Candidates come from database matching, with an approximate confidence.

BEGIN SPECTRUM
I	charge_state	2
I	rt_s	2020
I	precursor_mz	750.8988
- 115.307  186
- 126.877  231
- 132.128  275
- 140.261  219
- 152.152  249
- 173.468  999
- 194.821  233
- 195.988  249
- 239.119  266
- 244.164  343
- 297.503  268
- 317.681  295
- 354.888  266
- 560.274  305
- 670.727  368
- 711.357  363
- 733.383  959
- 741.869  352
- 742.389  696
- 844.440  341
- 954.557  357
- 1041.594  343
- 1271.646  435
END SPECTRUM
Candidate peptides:
#1 KTDDSLAIELGNPK | 90%
Chemical formula: C64H109N17O24
Cleavages seen: 5 of 13
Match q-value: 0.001
Protein's organism: Schizosaccharomyces japonicus
Stretches of unproven order: K1-T2, L6-I8, E9-N12, P13-K14
Ion assignments:
244.164 → y2
742.389 → precursor-NH3^2
844.440 → b8
954.557 → y9
1041.594 → y10
1271.646 → y12

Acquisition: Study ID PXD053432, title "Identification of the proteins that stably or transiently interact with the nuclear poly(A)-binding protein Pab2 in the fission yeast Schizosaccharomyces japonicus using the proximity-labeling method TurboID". The sample derives from Schizosaccharomyces japonicus. The sample: material: vegetative cells; genotype: Pab2-TurboID fusion; treatment: bait: Pab2-TurboID proximity labeling; extract: streptavidin enrichment of biotinylated proteins. Cleavage enzyme: trypsin. Which instrument and fragmentation? Orbitrap Fusion and HCD.